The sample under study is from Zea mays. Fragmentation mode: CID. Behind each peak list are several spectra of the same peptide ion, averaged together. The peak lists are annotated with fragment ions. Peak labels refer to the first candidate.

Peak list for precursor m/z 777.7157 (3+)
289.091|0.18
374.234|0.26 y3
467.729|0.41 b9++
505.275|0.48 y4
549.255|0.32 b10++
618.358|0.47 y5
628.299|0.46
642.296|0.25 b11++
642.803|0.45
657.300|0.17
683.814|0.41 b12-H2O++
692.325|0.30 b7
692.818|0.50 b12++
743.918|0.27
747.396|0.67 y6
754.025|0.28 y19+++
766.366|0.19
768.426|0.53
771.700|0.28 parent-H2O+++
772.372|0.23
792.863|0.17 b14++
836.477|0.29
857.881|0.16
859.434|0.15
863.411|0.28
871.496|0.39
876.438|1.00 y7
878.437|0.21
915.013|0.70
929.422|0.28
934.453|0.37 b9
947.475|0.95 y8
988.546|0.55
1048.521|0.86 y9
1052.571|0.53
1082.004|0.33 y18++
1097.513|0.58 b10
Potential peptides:
1. APGITDHIEYWTAEEIMNLK: very high, 99%
Formula: C105H159N25O33S | Intensity explained: 60% | Cleavages seen: 12 of 19